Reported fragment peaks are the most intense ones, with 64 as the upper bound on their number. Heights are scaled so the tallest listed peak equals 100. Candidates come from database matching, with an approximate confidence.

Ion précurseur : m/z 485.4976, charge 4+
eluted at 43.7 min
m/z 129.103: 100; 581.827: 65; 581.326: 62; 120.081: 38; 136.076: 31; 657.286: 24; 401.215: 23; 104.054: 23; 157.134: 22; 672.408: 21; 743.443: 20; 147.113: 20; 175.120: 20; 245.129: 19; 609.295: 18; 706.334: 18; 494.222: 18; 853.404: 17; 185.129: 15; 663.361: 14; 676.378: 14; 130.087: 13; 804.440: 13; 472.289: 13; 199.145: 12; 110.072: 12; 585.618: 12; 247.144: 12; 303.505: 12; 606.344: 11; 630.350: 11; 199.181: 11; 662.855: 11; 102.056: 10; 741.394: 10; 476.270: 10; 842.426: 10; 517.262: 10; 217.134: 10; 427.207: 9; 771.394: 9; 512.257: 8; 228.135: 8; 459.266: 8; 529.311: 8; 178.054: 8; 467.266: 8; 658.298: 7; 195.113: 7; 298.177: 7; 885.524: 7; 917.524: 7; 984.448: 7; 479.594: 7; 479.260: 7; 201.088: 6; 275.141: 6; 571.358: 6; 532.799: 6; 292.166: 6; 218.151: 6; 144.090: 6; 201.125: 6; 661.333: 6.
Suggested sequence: LAVRPTSETMFGHMYAK (0.99)
Precursor mass error: +6.2 ppm | Bond coverage: 8 of 16 | Protein match: Proline--tRNA ligase (proS, A0ABT6TK04) | Residues: 110-126 | Observed mass: 1937.961 Da
Peak assignments: 102.056 = E immonium | 104.054 = M immonium | 110.072 = H immonium | 120.081 = F immonium | 129.103 = y1-H2O | 130.087 = y1-NH3 | 136.076 = Y immonium | 147.113 = y1 | 157.134 = a2 | 185.129 = b2 | 201.125 = y2-NH3 | 218.151 = y2 | 427.207 = y7^2 | 512.257 = y4 | 585.618 = y15^3 | 609.295 = y16^3 | 706.334 = y6 | 853.404 = y7 | 984.448 = y8
Apparently also in the isolation window: KYPFIQFKPER (3+), giving 175.120 = y1 | 292.166 = b2 | 401.215 = y3 | 529.311 = y4 | 676.378 = y5 | 804.440 = y6 | 917.524 = y7

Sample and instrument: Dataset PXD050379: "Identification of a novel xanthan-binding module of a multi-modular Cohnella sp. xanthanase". Organism of origin: Cohnella sp. Conditions of this sample: strain: 56 VKM B-36720; genome: JAZDQE000000000; material: culture supernatant (secretome); extract: in-gel tryptic digest. The digesting enzyme was trypsin. Mass spectrometer Q Exactive HF, fragmentation HCD.